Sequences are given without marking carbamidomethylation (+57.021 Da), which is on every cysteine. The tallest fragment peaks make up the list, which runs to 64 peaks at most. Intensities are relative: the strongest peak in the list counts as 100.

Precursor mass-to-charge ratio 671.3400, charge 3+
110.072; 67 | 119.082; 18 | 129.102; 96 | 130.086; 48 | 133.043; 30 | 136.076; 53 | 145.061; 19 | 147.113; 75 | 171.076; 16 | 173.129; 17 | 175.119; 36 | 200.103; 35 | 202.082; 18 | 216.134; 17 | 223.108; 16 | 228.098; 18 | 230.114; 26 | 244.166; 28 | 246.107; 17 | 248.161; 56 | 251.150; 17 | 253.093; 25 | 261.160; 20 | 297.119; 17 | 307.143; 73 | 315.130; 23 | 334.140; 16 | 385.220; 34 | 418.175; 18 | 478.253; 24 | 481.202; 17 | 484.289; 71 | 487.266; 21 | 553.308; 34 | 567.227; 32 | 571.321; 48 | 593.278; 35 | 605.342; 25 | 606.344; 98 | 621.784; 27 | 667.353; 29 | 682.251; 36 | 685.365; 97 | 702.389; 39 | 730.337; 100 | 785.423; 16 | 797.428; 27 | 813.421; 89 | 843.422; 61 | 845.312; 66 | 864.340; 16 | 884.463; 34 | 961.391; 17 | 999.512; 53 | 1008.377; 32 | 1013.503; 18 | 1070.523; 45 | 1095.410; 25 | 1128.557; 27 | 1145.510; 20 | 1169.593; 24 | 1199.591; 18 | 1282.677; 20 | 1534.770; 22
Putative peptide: RVEVSNQAEGVLHDTETK
Confidence: 0.99
Modifications: none | Monoisotopic mass: 2010.9970 Da | Explained intensity: 58% | Bonds covered: 14 of 17 | Residues whose order the peaks leave open: R1-E3, T15-E16
Peak annotations:
110.072; 67 Imm-H | 119.082; 18 ? | 129.102; 96 y1-H2O | 130.086; 48 y1-NH3 | 133.043; 30 ? | 136.076; 53 ? | 145.061; 19 ? | 147.113; 75 y1 | 171.076; 16 ? | 173.129; 17 ? | 175.119; 36 ? | 200.103; 35 internal-QA | 202.082; 18 internal-SN | 216.134; 17 ? | 223.108; 16 ? | 228.098; 18 ? | 230.114; 26 ? | 244.166; 28 ? | 246.107; 17 ? | 248.161; 56 y2 | 251.150; 17 internal-LH | 253.093; 25 internal-HD | 261.160; 20 ? | 297.119; 17 ? | 307.143; 73 ? | 315.130; 23 ? | 334.140; 16 ? | 385.220; 34 b3 | 418.175; 18 ? | 478.253; 24 y4 | 481.202; 17 ? | 484.289; 71 b4 | 487.266; 21 ? | 553.308; 34 b5-H2O | 567.227; 32 ? | 571.321; 48 b5 | 593.278; 35 y5 | 605.342; 25 ? | 606.344; 98 ? | 621.784; 27 ? | 667.353; 29 b6-H2O | 682.251; 36 ? | 685.365; 97 b6 | 702.389; 39 ? | 730.337; 100 y6 | 785.423; 16 a7 | 797.428; 27 ? | 813.421; 89 b7 | 843.422; 61 y7 | 845.312; 66 ? | 864.340; 16 ? | 884.463; 34 b8 | 961.391; 17 ? | 999.512; 53 y9 | 1008.377; 32 ? | 1013.503; 18 b9 | 1070.523; 45 b10 | 1095.410; 25 ? | 1128.557; 27 y10 | 1145.510; 20 ? | 1169.593; 24 b11 | 1199.591; 18 y11 | 1282.677; 20 b12 | 1534.770; 22 b14

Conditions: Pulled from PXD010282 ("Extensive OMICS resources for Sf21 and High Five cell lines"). The study's record names Spodoptera frugiperda and Trichoplusia ni. Sample conditions: strain: Sf21; material: cells; extract: tryptic peptides, high pH reversed-phase prefractionated; method: MaxQuant Andromeda peak list, HCD FTMS. Digestion was done with trypsin. Fragment peaks have been charge-reduced to 1+ wherever their charge could be determined.